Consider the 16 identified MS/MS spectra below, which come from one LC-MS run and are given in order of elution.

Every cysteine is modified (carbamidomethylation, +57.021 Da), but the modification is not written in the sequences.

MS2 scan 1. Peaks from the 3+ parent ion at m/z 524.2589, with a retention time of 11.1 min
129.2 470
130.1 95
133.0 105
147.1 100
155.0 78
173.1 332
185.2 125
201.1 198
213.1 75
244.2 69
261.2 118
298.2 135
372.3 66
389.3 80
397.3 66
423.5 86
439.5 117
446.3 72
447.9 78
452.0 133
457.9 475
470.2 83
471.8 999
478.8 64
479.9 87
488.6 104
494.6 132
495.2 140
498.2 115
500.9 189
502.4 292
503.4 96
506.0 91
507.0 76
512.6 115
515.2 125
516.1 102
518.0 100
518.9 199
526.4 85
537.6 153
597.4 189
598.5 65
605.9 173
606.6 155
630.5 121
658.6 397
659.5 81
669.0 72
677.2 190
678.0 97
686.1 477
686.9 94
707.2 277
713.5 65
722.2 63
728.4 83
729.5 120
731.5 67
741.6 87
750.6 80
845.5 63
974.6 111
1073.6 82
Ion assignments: 147.1 = y1, 261.2 = y2, 389.3 = y3, 502.4 = y4, 630.5 = y5, 731.5 = y6, 845.5 = y7, 423.5 = y7++, 974.6 = y8, 1073.6 = y9, 537.6 = y9++, 605.9 = y10++, 686.1 = y11++, 457.9 = y11+++, 750.6 = y12++, 500.9 = y12+++, 201.1 = b2, 498.2 = b4, 597.4 = b5, 129.2 = y1-H2O, 244.2 = y2-NH3, 372.3 = y3-NH3, 478.8 = y8-H2O++, 741.6 = y12-H2O++, 526.4 = b9-H2O++, 173.1 = a2, 503.4 = y4 13C, 598.5 = b5 13C
Sequences that fit:
1. AECHVENTKLQNK [99%]
Observed mass: 1569.755 Da

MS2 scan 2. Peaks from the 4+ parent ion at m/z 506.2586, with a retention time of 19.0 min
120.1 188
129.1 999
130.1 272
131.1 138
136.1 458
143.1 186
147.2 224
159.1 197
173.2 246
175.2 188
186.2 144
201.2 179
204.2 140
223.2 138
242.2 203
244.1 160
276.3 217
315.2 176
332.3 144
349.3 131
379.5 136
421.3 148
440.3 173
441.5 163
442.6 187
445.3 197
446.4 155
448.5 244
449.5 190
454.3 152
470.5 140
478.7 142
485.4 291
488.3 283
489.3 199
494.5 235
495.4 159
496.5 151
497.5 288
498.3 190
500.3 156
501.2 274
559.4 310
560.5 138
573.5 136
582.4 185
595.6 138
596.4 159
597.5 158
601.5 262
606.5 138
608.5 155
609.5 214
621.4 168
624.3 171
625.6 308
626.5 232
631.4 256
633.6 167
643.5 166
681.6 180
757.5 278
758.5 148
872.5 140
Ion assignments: 147.2 = y1, 204.2 = y2, 332.3 = y3, 445.3 = y4, 559.4 = y5, 757.5 = y7, 872.5 = y8, 582.4 = y10++, 625.6 = y11++, 242.2 = b2, 633.6 = b11++, 129.1 = y1-H2O, 186.2 = y2-H2O, 315.2 = y3-NH3, 136.1 = imm Y, 560.5 = y5 13C, 758.5 = y7 13C
Sequences that fit:
1. LKSAQDESYKDPTNLQGK [99%]
Observed mass: 2021.005 Da

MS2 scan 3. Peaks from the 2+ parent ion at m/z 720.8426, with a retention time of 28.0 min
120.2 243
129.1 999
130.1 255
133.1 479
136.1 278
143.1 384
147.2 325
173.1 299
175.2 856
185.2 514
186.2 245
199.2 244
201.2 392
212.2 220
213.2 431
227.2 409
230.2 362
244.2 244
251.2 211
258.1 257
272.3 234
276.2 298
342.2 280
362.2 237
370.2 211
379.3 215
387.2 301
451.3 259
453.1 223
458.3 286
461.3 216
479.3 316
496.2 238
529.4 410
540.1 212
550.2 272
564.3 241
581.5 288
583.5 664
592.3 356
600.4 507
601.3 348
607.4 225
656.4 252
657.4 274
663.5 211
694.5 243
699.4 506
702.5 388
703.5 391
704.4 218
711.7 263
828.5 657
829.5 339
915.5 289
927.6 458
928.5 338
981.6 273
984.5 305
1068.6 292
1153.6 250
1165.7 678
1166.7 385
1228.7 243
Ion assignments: 175.2 = y1, 453.1 = y3, 581.5 = y4, 694.5 = y5, 981.6 = y8, 1068.6 = y9, 1165.7 = y10, 583.5 = y10++, 663.5 = y11++, 276.2 = b2, 564.3 = y4-NH3, 258.1 = b2-H2O, 711.7 = prec-H2O++, 136.1 = imm Y, 1166.7 = y10 13C
Sequences that fit:
1. DCPSSSIIKYDR [99%]
Observed mass: 1439.671 Da

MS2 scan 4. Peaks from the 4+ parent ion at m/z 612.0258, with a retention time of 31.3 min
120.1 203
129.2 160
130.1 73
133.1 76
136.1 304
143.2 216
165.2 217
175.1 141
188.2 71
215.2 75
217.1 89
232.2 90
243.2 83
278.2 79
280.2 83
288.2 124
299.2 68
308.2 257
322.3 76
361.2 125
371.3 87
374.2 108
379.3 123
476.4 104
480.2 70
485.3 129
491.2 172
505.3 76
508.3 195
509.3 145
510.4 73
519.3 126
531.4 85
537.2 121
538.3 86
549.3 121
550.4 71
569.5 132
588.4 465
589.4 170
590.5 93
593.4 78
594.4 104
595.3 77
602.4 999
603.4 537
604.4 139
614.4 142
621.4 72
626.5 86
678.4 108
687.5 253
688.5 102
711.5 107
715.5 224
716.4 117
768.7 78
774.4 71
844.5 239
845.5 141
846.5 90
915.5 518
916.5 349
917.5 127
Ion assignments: 175.1 = y1, 322.3 = y2, 549.3 = y4, 678.4 = y5, 129.2 = b2++, 569.5 = b9++, 602.4 = b5-H2O, 120.1 = imm F
Sequences that fit:
1. KKFESDCIELENNCENLM[+15.9949]R [90%]
Observed mass: 2444.074 Da

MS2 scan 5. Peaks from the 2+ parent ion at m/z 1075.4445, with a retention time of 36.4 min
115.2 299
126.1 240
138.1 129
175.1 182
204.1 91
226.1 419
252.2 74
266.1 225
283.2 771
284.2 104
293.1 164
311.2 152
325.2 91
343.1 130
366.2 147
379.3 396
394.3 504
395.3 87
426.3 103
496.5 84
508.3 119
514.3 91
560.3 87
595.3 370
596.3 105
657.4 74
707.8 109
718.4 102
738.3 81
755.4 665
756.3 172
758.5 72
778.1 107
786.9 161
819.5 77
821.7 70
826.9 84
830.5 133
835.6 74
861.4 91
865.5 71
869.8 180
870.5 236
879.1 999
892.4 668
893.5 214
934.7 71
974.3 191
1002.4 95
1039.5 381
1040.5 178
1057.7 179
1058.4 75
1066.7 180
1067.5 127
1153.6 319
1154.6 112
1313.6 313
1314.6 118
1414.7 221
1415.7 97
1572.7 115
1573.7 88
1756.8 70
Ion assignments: 175.1 = y1, 379.3 = y3, 508.3 = y4, 595.3 = y5, 755.4 = y6, 892.4 = y7, 1039.5 = y8, 1153.6 = y9, 1313.6 = y10, 657.4 = y10++, 1414.7 = y11, 707.8 = y11++, 758.5 = y12++, 1572.7 = y13, 786.9 = y13++, 830.5 = y14++, 1756.8 = y15, 879.1 = y15++, 266.1 = b3, 394.3 = b4, 738.3 = y6-NH3, 560.3 = b6-H2O, 718.4 = b8-H2O, 819.5 = b9-H2O, 366.2 = a4, 1066.7 = prec-H2O++, 395.3 = b4 13C, 596.3 = y5 13C, 756.3 = y6 13C, 893.5 = y7 13C, 1040.5 = y8 13C, 1154.6 = y9 13C, 1314.6 = y10 13C, 1415.7 = y11 13C, 1573.7 = y13 13C
Sequences that fit:
1. [-17.0265]-QGPQPSGTTCNFHCSEGFR [99%]
Observed mass: 2148.874 Da

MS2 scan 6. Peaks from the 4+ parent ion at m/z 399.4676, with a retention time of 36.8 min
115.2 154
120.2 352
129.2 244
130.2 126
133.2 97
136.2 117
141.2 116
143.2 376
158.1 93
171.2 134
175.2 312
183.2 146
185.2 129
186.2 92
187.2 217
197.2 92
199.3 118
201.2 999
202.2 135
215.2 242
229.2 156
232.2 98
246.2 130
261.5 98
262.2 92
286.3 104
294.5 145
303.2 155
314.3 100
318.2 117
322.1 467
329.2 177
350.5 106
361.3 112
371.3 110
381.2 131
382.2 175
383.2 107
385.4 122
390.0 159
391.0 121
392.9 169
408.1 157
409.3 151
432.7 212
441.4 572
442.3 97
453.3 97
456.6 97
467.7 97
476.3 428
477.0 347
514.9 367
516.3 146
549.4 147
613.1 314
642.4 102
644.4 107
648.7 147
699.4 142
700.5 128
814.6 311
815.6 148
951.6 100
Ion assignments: 175.2 = y1, 303.2 = y2, 516.3 = y4, 814.6 = y7, 408.1 = y7++, 613.1 = y10++, 648.7 = y11++, 456.6 = y12+++, 229.2 = b2, 371.3 = b4, 158.1 = y1-NH3, 286.3 = y2-NH3, 201.2 = a2, 476.3 = y8++ or b9++, 644.4 = y5 or b6, 951.6 = y8 or b9, 815.6 = y7 13C
Sequences that fit:
1. DLAACIHGLQNVKR [99%]
Observed mass: 1593.841 Da

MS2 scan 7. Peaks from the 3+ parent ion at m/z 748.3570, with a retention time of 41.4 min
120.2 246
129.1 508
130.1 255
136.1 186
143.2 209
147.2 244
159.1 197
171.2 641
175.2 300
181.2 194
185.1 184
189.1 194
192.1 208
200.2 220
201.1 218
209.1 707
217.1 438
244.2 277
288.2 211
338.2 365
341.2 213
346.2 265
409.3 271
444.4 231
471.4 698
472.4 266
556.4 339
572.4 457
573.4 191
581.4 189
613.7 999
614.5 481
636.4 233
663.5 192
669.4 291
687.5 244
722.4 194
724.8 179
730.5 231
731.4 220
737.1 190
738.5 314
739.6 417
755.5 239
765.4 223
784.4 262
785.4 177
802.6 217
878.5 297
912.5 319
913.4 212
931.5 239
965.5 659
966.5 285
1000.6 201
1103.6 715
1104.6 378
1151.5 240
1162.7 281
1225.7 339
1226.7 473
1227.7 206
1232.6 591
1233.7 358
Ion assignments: 175.2 = y1, 288.2 = y2, 444.4 = y4, 572.4 = y5, 687.5 = y6, 802.6 = y7, 931.5 = y8, 1103.6 = y10, 1232.6 = y11, 730.5 = y13++, 724.8 = y19+++, 209.1 = b2, 338.2 = b3, 409.3 = b4, 556.4 = b5, 669.4 = b6, 784.4 = b7, 912.5 = b8, 181.2 = a2, 120.2 = imm F, 573.4 = y5 13C, 913.4 = b8 13C, 1104.6 = y10 13C, 1233.7 = y11 13C
Sequences that fit:
1. AHEAFIDQVEGDEDDKGVLR [99%]
Observed mass: 2242.049 Da

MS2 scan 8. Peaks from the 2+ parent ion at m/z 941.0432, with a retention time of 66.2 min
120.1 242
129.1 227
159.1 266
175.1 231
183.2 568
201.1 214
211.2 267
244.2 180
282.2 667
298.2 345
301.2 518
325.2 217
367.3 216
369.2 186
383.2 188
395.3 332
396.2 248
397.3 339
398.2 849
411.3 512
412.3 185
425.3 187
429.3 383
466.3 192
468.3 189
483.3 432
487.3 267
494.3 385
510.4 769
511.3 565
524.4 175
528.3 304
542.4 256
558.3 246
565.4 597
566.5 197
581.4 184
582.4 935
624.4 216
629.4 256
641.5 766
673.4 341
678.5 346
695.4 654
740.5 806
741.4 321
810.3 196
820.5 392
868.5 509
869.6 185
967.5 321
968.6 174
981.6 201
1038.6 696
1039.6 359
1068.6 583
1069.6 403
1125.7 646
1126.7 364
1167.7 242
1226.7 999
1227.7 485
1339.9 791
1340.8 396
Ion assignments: 175.1 = y1, 740.5 = y6, 868.5 = y7, 981.6 = y8, 1038.6 = y9, 1125.7 = y10, 1226.7 = y11, 1339.9 = y12, 429.3 = b4, 542.4 = b5, 211.2 = b2-H2O, 298.2 = b3-H2O, 411.3 = b4-H2O, 524.4 = b5-H2O, 201.1 = a2, 412.3 = b4-H2O 13C, 741.4 = y6 13C, 869.6 = y7 13C, 1039.6 = y9 13C, 1126.7 = y10 13C, 1227.7 = y11 13C, 1340.8 = y12 13C
Sequences that fit:
1. EVSLIITSGIQPLQNLR [99%]
Observed mass: 1880.072 Da

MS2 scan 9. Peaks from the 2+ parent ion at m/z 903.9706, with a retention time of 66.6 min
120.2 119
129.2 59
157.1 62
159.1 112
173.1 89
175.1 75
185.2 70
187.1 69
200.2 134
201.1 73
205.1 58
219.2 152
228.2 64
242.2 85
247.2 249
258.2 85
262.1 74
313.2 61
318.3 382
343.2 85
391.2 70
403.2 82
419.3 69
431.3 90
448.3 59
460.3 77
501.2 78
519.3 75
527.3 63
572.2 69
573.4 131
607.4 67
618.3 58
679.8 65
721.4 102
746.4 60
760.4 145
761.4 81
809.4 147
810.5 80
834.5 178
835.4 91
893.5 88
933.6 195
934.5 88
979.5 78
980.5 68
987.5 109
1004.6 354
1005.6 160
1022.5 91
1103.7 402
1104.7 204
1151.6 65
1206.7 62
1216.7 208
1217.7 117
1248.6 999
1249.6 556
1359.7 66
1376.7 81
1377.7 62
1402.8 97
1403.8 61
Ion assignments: 175.1 = y1, 607.4 = y5, 721.4 = y6, 834.5 = y7, 933.6 = y8, 1004.6 = y9, 1103.7 = y10, 1216.7 = y11, 1402.8 = y13, 201.1 = b2, 258.2 = b3, 157.1 = y1-H2O, 987.5 = y9-NH3, 573.4 = b6-H2O, 173.1 = a2, 120.2 = imm F, 835.4 = y7 13C, 934.5 = y8 13C, 1005.6 = y9 13C, 1104.7 = y10 13C, 1217.7 = y11 13C, 1403.8 = y13 13C
Sequences that fit:
1. TVGM[+15.9949]GEIVAVLNGVEFR [99%]
Observed mass: 1805.927 Da

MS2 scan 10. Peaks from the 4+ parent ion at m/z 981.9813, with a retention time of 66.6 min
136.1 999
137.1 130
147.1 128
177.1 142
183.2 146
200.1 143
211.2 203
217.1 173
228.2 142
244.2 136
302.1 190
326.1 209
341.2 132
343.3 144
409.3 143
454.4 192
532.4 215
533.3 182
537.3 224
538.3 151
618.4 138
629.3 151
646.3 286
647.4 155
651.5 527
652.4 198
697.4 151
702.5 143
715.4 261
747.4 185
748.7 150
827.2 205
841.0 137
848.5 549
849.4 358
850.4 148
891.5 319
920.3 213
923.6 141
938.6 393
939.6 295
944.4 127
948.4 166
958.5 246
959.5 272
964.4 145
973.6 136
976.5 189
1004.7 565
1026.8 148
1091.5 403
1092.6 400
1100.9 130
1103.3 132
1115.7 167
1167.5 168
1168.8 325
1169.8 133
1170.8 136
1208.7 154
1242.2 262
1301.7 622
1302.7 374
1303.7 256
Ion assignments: 147.1 = y1, 409.3 = y3, 537.3 = y4, 848.5 = y7, 976.5 = y8, 1091.5 = y9, 1301.7 = y11, 651.5 = y11++, 217.1 = b2, 646.3 = b6, 841.0 = b16++, 948.4 = b19++, 244.2 = y2-H2O, 958.5 = y8-H2O, 959.5 = y8-NH3, 629.3 = b6-NH3, 136.1 = imm Y, 647.4 = b6 13C, 849.4 = y7 13C, 1302.7 = y11 13C
Sequences that fit:
1. SETTNIPASIKVDLNPGSATADDYYPLDQPTIQFDK [90%]
Observed mass: 3923.896 Da

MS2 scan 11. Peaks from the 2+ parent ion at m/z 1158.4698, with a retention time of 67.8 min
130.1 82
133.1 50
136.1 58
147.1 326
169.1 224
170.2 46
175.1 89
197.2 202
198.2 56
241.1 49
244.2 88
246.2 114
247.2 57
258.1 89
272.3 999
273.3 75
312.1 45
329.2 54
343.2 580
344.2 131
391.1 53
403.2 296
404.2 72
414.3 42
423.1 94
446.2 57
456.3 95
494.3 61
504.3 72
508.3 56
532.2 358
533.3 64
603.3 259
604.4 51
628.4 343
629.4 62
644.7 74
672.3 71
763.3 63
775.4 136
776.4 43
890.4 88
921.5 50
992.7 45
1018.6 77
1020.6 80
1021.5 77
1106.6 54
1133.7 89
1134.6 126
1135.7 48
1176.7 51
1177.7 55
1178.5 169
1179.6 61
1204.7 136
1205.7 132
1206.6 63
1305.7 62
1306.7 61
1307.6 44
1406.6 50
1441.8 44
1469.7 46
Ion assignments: 175.1 = y1, 272.3 = y2, 628.4 = y6, 775.4 = y7, 890.4 = y8, 1018.6 = y9, 1178.5 = y10, 1406.6 = y12, 403.2 = b3, 532.2 = b4, 603.3 = b5, 763.3 = b6, 258.1 = b2-NH3, 504.3 = a4, 136.1 = imm Y, 404.2 = b3 13C, 533.3 = b4 13C, 604.4 = b5 13C, 629.4 = y6 13C, 776.4 = y7 13C, 1179.6 = y10 13C
Sequences that fit:
1. [-17.0265]-QYQEACFDICQDFPSGDPR [99%]
Observed mass: 2314.925 Da

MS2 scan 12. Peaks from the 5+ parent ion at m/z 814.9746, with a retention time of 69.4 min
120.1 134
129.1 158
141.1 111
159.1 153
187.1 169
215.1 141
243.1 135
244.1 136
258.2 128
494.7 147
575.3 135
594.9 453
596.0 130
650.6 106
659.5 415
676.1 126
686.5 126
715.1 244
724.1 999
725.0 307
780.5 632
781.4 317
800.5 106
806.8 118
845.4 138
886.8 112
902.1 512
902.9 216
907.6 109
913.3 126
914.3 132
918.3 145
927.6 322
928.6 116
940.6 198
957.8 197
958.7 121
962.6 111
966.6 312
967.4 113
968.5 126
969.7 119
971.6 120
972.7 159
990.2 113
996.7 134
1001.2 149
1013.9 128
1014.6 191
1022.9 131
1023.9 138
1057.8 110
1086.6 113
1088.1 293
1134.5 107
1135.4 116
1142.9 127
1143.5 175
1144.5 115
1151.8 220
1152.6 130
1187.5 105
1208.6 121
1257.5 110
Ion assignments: 575.3 = y5, 494.7 = y9++, 659.5 = y12++, 724.1 = y13++, 902.1 = y16++, 966.6 = y17++, 1151.8 = y20++, 187.1 = b2, 1187.5 = b10, 1135.4 = b19++, 159.1 = a2, 780.5 = y14++ or b7
Sequences that fit:
1. ADEAQQHYDEINNKLQELENELEEAEARADAAEER [90%]
Observed mass: 4069.837 Da

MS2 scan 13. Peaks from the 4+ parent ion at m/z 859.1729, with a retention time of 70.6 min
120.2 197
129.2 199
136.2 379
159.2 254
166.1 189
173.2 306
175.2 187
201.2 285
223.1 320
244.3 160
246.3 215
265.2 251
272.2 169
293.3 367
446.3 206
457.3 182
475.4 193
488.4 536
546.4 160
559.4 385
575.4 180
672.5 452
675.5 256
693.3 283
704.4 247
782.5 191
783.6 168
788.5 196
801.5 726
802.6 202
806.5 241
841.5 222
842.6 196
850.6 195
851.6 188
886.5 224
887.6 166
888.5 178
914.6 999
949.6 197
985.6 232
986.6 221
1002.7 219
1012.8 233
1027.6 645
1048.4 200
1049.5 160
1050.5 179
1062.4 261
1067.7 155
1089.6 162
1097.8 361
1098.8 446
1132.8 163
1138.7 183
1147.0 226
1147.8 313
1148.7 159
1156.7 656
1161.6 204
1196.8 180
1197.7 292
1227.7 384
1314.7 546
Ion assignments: 166.1 = y1, 223.1 = y2, 1227.7 = y23++, 173.2 = b2, 272.2 = b3, 850.6 = b9, 1196.8 = b12, 1012.8 = b20++, 675.5 = b20+++, 1062.4 = b21++, 1097.8 = b22++, 1147.0 = b23++, 244.3 = a3, 136.2 = imm Y
Sequences that fit:
1. TAVVIGHTAEGCQQGNTNKGVAVIAEYLESLGM[+15.9949] [90%]
Observed mass: 3432.662 Da

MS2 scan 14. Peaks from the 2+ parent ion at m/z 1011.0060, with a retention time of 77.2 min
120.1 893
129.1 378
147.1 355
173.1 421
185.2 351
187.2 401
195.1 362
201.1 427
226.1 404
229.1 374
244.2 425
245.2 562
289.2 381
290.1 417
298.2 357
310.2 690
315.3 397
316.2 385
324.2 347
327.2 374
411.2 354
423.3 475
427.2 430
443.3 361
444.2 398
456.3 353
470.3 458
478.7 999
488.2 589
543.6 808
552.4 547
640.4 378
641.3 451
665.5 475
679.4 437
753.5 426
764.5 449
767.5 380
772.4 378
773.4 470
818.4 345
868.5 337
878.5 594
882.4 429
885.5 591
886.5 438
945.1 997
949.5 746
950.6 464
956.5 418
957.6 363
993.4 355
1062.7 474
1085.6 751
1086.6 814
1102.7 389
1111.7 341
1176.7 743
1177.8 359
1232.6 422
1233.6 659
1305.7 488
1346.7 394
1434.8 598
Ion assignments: 147.1 = y1, 310.2 = y2, 423.3 = y3, 552.4 = y4, 665.5 = y5, 764.5 = y6, 878.5 = y7, 949.5 = y8, 1062.7 = y9, 1176.7 = y10, 1305.7 = y11, 1434.8 = y12, 767.5 = y13++, 173.1 = b2, 244.2 = b3, 488.2 = b5, 129.1 = y1-H2O, 226.1 = b3-H2O, 470.3 = b5-H2O, 950.6 = y8 13C, 1177.8 = y10 13C
Sequences that fit:
1. ATADEVEENLANVLELYK [99%]
Observed mass: 2019.997 Da

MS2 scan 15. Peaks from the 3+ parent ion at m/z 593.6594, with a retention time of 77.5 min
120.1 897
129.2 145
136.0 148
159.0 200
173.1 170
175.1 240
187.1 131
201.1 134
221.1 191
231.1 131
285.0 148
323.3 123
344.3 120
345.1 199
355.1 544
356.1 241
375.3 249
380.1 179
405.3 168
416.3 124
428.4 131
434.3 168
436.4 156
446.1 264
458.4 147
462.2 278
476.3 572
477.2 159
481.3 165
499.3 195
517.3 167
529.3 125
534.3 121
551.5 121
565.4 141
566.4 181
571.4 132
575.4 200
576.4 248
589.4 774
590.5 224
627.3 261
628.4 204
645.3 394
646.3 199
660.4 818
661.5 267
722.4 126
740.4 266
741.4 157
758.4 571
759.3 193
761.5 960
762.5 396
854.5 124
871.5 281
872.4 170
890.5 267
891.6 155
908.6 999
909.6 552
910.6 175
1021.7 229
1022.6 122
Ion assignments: 175.1 = y1, 375.3 = y3, 476.3 = y4, 589.4 = y5, 660.4 = y6, 761.5 = y7, 908.6 = y8, 1021.7 = y9, 159.0 = b2, 345.1 = b4, 517.3 = b6, 645.3 = b7, 758.4 = b8, 871.5 = b9, 436.4 = b9++, 571.4 = y5-H2O, 499.3 = b6-H2O, 627.3 = b7-H2O, 740.4 = b8-H2O, 551.5 = b11-H2O++, 120.1 = imm F, 477.2 = y4 13C, 590.5 = y5 13C, 646.3 = b7 13C, 661.5 = y6 13C, 741.4 = b8-H2O 13C, 759.3 = b8 13C, 762.5 = y7 13C, 872.4 = b9 13C, 909.6 = y8 13C, 1022.6 = y9 13C
Sequences that fit:
1. TGADTAQLLFTALTTVR [99%]
Observed mass: 1777.956 Da

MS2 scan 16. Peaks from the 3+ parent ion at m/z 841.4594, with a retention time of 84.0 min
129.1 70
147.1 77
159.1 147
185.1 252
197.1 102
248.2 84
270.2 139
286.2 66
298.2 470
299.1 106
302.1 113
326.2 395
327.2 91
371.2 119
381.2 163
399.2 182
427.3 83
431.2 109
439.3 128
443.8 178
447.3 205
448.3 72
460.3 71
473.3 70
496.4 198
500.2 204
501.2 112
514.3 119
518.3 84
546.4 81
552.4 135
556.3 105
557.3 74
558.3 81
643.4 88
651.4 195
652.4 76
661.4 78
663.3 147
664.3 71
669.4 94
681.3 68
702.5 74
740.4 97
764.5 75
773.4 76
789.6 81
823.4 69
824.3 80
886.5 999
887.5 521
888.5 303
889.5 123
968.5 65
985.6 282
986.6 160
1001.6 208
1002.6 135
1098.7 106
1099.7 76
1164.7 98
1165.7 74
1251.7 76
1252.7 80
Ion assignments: 147.1 = y1, 460.3 = y4, 702.5 = y6, 789.6 = y7, 886.5 = y8, 443.8 = y8++, 985.6 = y9, 1098.7 = y10, 185.1 = b2, 298.2 = b3, 399.2 = b4, 514.3 = b5, 661.4 = b6, 129.1 = y1-H2O, 381.2 = b4-H2O, 496.4 = b5-H2O, 643.4 = b6-H2O, 740.4 = b7-H2O, 270.2 = a3, 887.5 = y8 13C, 1099.7 = y10 13C
Sequences that fit:
1. [+42.0106]-AALTDFPVEPLDLLVPSLEELAK [99%]
Observed mass: 2521.356 Da

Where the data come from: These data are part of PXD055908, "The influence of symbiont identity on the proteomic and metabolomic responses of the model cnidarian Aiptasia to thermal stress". Organism(s): Exaiptasia diaphana. Recorded for this sample: material: host tissue fraction (symbionts removed). Digestion was done with trypsin. Which instrument and fragmentation? Orbitrap Fusion Lumos and HCD. Fragments were measured at unit resolution, so match them within 0.5 m/z.